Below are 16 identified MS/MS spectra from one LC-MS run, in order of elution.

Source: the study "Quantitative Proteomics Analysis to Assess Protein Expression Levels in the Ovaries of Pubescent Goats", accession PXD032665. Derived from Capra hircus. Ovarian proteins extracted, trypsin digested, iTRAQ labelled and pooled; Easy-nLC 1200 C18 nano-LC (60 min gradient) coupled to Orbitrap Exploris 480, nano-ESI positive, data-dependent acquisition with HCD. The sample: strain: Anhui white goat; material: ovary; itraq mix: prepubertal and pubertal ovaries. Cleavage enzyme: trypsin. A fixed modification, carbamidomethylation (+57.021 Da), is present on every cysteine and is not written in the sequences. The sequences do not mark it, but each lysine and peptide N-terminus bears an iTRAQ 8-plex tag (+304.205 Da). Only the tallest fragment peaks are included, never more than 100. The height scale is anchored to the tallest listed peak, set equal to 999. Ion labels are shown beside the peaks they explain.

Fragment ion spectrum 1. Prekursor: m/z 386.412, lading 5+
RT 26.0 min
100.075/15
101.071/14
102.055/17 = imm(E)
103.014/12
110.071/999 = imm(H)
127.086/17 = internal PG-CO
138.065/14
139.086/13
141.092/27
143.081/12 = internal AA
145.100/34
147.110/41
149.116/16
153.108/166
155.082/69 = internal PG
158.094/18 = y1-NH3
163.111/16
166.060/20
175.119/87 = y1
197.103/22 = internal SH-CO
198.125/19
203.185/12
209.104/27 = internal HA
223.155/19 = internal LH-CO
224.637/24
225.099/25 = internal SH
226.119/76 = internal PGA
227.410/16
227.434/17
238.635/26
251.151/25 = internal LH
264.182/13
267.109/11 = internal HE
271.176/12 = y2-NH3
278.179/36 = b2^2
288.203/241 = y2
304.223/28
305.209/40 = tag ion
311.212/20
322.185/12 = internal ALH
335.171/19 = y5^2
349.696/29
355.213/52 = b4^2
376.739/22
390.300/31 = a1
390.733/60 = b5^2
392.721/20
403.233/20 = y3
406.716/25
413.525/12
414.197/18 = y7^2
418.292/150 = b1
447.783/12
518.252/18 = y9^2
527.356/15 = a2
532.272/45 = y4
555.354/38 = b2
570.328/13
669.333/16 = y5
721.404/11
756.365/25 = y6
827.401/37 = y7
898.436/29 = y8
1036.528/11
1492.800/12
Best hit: LHPGALHAASHEDIR
Match confidence: near certain

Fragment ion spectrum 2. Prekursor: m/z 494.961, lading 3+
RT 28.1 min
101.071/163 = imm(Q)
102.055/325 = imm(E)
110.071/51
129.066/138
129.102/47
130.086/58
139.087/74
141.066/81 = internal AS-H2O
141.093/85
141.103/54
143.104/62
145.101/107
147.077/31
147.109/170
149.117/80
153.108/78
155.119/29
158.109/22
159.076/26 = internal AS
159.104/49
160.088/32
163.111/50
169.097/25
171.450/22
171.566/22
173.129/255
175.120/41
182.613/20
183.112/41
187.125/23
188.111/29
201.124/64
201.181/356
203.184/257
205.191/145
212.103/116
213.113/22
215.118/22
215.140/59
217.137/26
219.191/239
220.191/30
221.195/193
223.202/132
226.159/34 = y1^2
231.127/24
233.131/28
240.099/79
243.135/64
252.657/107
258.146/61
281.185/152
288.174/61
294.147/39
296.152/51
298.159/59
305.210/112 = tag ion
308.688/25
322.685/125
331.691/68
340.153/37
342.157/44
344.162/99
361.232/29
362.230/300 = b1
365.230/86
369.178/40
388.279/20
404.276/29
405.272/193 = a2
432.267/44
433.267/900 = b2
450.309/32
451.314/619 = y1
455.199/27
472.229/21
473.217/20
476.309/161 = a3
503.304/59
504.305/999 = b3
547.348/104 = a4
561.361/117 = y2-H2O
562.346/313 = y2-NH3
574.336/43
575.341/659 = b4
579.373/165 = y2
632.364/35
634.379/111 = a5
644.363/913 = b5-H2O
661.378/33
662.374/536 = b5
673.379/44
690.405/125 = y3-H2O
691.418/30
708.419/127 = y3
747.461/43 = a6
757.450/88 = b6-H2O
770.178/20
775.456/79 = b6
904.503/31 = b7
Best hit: GAAASLEQK
Match confidence: near certain

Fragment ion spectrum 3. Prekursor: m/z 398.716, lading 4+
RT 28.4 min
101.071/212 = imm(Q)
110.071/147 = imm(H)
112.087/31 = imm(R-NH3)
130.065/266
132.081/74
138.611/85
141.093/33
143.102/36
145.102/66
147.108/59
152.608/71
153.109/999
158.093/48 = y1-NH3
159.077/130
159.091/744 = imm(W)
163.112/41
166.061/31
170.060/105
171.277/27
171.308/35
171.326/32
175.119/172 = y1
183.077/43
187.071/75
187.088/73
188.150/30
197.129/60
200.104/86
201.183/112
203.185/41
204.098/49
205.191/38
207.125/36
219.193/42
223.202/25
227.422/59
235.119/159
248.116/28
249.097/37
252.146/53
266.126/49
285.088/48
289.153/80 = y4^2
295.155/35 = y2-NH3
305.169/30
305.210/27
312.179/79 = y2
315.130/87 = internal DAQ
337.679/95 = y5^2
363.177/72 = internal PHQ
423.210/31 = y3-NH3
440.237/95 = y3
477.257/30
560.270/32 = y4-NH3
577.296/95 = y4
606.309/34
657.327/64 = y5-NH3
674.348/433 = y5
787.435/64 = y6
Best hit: WDAQLPHQHR
Match confidence: near certain

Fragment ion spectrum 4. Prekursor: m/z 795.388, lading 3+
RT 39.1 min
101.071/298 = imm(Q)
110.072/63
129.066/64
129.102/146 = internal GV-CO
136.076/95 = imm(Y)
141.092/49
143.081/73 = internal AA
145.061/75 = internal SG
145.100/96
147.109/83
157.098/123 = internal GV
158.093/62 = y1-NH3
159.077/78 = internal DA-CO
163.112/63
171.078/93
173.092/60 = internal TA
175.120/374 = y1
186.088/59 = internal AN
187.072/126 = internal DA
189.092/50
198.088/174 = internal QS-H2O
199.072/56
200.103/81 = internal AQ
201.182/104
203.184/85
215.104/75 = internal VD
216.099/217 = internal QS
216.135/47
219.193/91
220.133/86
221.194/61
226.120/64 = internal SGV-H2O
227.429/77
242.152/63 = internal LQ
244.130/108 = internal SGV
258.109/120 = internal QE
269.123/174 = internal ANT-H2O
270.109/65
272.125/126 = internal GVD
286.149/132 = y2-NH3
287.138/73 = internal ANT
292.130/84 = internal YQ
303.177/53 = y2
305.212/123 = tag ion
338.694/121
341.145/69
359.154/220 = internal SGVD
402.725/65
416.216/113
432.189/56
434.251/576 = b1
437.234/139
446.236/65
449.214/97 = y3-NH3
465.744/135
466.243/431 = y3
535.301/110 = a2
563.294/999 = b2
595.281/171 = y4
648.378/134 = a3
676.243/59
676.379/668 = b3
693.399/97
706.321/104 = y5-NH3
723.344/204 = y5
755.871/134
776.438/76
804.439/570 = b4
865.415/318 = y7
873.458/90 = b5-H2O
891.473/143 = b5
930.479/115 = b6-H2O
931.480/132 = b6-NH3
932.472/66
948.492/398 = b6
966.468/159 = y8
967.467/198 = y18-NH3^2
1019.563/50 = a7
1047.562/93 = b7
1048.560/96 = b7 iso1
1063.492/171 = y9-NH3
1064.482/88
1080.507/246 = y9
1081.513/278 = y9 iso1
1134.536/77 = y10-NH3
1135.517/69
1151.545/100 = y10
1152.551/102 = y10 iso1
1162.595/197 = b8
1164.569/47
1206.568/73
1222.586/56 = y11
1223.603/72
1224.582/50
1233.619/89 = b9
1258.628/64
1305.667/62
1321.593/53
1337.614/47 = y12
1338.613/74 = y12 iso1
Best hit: EELQSGVDAANTAAQEYQR
Match confidence: near certain

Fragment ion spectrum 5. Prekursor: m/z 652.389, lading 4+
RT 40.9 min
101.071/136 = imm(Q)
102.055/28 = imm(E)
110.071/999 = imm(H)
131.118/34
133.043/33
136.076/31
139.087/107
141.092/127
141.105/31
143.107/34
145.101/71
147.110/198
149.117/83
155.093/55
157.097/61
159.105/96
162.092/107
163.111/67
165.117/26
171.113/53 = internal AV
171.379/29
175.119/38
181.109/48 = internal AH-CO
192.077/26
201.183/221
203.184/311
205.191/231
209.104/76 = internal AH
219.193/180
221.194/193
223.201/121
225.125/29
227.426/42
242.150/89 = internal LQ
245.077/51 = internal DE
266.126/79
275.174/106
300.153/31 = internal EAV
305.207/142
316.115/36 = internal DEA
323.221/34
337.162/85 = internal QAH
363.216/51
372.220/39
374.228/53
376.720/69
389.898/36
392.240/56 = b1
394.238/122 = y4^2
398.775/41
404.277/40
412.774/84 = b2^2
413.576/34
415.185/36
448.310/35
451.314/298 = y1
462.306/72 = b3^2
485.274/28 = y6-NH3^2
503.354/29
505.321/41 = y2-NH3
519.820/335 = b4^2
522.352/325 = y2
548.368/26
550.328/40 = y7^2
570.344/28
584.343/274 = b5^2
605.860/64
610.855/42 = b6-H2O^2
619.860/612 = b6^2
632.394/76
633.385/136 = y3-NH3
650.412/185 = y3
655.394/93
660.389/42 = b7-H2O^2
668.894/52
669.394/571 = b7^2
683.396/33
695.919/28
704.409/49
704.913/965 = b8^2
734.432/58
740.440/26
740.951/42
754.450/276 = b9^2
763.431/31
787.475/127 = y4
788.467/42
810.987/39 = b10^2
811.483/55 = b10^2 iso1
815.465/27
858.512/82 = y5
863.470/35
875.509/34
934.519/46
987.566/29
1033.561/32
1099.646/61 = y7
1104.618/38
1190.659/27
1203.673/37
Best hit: SKVDEAVAVLQAHQAK
Match confidence: near certain

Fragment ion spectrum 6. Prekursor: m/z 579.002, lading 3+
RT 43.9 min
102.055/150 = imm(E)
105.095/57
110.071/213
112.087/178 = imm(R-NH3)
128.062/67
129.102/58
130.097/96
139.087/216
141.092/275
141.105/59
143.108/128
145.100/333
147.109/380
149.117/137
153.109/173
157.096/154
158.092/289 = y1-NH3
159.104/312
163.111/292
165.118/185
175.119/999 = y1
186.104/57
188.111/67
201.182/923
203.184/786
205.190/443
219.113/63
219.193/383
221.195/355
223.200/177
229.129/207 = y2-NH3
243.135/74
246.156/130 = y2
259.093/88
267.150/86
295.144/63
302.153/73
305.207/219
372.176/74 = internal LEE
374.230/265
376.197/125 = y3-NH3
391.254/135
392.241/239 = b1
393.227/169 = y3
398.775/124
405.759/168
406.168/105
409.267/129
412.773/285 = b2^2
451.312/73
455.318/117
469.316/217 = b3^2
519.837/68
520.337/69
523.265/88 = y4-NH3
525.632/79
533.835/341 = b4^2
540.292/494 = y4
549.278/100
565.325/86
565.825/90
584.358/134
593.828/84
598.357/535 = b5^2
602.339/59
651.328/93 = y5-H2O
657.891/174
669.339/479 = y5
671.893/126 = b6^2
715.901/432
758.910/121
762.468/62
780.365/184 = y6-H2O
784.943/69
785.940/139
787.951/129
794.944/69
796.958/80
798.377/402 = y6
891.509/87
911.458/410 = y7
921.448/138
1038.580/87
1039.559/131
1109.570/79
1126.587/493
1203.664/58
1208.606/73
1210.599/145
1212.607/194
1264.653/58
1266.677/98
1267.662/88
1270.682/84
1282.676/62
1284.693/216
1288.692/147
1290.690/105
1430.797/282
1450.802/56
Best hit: SKLEEFFAR
Match confidence: near certain

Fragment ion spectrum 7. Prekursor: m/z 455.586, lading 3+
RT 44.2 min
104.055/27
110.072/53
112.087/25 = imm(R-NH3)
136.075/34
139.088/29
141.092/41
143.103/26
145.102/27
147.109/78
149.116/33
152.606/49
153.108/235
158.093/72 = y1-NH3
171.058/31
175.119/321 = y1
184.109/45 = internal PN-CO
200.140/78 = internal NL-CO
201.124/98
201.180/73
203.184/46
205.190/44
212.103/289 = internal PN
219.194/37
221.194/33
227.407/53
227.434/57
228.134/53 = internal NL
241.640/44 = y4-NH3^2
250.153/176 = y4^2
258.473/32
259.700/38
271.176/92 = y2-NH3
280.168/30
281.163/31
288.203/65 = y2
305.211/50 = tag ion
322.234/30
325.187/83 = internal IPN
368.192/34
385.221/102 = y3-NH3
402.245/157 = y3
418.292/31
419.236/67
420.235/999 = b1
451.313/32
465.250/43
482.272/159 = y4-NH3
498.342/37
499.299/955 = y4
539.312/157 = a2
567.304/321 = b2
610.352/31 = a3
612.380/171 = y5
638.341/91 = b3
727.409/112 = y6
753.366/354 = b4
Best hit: DFADIPNLR
Match confidence: near certain

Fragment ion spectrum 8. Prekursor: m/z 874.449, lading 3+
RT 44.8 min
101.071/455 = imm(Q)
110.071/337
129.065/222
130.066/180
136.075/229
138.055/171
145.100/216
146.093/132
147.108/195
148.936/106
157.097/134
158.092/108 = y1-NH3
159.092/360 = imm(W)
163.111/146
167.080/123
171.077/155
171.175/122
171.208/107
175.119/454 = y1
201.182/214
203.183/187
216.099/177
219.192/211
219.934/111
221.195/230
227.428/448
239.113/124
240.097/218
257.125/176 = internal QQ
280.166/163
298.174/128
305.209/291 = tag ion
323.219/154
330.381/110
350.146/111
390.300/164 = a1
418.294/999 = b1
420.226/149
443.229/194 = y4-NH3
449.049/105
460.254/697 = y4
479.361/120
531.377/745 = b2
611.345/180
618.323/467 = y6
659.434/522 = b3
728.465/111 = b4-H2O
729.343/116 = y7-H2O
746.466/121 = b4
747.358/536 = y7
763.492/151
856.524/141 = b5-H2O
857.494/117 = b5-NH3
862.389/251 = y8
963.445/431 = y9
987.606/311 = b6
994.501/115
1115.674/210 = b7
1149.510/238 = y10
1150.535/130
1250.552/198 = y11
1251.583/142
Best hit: LLQSQIQQQTWTDEGTPSTR
Match confidence: near certain

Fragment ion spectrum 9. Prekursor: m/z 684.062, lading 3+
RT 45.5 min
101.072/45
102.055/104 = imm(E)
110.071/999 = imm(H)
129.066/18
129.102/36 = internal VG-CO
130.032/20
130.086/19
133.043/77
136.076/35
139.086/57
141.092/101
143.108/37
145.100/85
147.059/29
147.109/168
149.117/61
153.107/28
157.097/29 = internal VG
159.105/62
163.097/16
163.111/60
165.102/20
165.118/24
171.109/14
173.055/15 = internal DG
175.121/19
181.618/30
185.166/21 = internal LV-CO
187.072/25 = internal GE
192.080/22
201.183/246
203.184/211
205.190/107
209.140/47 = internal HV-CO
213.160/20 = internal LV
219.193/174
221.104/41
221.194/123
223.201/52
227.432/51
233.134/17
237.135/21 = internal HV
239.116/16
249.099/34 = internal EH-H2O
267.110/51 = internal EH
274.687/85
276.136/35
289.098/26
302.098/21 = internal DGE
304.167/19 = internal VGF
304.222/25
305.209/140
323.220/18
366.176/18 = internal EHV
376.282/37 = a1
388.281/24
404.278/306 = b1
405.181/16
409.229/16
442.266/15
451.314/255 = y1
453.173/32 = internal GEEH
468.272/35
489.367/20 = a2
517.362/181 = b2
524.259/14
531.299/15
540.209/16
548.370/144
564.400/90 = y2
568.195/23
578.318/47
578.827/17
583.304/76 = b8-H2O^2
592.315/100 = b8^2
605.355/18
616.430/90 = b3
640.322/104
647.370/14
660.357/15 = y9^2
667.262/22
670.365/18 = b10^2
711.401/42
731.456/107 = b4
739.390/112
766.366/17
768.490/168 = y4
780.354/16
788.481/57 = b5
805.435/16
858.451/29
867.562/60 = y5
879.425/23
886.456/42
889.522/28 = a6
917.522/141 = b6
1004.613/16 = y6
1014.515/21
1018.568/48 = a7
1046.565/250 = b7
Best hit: VLVDGEEHVGFLK
Match confidence: near certain

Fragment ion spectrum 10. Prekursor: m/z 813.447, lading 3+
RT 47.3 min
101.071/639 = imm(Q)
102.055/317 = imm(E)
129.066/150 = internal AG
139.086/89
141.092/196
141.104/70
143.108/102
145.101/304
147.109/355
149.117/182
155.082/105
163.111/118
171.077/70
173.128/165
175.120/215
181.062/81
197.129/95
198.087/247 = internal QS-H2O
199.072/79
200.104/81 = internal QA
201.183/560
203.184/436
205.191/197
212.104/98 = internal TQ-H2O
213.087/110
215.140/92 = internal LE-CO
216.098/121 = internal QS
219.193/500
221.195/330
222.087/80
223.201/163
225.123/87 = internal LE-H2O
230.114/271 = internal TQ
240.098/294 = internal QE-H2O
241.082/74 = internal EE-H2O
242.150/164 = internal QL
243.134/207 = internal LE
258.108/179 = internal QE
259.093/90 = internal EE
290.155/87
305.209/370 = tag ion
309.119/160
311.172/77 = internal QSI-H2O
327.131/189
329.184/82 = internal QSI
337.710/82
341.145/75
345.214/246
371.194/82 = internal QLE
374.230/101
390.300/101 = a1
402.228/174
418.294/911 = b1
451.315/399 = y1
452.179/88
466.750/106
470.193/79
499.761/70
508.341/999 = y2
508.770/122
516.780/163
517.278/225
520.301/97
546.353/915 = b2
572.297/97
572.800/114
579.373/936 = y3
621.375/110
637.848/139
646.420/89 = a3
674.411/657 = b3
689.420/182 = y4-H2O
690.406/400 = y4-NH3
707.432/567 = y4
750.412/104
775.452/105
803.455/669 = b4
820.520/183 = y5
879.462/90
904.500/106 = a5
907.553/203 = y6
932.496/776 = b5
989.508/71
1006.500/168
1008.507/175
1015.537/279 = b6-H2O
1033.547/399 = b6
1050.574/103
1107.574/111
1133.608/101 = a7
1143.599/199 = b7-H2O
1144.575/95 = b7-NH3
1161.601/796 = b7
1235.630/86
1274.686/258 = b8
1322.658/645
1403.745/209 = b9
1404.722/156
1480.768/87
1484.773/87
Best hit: LQQEETQLEQSIQAGK
Match confidence: near certain

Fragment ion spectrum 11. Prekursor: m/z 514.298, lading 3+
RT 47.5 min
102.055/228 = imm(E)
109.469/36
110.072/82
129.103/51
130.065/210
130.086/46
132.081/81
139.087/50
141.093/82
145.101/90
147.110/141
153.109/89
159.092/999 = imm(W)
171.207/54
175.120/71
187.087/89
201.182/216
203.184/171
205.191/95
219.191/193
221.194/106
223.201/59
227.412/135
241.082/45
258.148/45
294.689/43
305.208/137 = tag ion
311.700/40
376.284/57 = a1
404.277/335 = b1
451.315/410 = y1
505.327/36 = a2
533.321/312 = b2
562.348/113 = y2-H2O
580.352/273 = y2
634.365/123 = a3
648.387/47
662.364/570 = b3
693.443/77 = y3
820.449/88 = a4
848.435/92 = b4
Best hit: VEEWLEK
Match confidence: near certain

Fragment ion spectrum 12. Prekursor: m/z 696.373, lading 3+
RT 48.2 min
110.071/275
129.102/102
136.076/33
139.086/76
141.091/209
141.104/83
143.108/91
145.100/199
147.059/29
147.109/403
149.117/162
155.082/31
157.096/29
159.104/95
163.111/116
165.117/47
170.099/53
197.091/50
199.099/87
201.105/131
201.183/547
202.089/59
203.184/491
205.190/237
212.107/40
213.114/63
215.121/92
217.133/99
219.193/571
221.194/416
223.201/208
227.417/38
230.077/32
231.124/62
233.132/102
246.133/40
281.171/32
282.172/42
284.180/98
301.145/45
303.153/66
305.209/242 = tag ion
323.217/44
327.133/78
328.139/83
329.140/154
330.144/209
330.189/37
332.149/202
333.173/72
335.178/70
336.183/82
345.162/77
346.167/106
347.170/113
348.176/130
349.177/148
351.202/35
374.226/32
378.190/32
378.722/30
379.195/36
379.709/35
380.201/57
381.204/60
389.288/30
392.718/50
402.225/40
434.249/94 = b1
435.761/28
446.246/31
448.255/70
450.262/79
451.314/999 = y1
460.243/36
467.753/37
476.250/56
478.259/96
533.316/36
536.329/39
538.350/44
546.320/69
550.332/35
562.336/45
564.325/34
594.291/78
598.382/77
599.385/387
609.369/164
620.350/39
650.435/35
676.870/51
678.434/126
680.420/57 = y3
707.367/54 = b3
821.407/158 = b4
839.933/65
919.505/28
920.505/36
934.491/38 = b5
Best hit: ECLNLLNDMTQK
Match confidence: very likely

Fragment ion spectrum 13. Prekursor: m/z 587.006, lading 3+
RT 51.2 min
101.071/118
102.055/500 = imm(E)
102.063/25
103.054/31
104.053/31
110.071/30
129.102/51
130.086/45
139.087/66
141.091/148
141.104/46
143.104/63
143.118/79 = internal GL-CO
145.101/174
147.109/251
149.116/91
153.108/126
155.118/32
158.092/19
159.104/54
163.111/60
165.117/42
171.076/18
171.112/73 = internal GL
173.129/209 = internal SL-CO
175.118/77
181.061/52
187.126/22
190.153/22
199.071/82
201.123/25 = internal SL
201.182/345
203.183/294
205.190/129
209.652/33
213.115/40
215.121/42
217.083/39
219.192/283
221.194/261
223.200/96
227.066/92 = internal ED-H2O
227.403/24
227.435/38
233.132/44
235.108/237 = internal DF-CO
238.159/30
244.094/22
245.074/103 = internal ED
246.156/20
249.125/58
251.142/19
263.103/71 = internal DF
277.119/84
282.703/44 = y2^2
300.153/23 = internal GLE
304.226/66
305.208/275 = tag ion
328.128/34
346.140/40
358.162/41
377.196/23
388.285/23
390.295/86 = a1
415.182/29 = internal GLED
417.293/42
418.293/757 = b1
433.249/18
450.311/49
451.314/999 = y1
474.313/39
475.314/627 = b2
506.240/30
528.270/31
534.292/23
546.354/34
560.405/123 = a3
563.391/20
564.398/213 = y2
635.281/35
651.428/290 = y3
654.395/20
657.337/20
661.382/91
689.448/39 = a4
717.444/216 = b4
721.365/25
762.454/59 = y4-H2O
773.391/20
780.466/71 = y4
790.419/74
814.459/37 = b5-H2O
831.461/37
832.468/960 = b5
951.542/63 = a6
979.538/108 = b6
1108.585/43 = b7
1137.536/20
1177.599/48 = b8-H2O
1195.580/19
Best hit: LGLEDFESLK
Match confidence: near certain
Another precursor seems to contribute: LQDEIQNMKEEMAR (4+), giving 175.12 [y1] | 246.16 [y2] | 377.20 [y3] | 546.35 [b2] | 635.28 [y5] | 661.38 [b3] | 790.42 [b4]

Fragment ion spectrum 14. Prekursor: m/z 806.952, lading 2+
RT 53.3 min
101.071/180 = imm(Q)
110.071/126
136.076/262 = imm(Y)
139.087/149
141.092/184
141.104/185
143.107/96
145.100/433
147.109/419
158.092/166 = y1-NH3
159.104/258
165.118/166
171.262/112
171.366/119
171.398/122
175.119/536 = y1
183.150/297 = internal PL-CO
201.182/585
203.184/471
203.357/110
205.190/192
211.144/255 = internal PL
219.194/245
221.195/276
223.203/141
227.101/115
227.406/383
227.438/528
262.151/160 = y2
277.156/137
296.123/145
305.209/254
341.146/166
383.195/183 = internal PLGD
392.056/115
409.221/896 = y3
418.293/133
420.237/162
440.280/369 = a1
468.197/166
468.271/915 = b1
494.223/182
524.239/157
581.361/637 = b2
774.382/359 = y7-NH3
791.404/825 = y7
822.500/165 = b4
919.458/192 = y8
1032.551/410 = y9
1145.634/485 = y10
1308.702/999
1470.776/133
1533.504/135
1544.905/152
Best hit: YLLQPLGDFSR
Match confidence: near certain

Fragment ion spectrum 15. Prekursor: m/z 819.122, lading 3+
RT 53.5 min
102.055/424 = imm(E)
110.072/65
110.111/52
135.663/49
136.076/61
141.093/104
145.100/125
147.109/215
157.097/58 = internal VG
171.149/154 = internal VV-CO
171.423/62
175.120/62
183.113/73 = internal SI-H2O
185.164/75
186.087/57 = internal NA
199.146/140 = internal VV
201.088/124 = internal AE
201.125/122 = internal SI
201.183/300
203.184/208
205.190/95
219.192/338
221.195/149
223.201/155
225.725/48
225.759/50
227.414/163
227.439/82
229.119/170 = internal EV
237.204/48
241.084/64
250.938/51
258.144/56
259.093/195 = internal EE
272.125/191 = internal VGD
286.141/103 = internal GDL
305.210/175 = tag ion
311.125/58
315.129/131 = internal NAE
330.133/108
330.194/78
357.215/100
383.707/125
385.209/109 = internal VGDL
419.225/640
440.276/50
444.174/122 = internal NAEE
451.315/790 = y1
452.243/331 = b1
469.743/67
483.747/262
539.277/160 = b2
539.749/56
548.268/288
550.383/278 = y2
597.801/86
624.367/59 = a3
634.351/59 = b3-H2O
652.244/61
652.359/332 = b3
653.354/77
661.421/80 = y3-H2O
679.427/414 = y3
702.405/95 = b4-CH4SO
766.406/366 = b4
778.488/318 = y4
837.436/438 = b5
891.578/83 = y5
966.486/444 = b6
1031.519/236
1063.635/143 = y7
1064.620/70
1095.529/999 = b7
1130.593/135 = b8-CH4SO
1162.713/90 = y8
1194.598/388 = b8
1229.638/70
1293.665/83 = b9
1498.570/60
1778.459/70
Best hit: M(ox)SINAEEVVVGDLVEVK
Match confidence: near certain

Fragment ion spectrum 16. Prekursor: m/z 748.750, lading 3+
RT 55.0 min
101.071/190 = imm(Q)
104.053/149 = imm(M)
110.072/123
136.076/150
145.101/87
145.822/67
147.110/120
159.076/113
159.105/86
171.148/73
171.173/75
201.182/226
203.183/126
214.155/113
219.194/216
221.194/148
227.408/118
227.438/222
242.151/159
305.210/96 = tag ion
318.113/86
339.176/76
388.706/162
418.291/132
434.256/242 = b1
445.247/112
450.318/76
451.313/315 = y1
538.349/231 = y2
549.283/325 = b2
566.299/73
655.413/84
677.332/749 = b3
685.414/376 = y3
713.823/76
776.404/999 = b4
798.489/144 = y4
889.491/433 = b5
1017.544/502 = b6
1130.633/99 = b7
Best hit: EDQVIQLMNAIFSK
Match confidence: near certain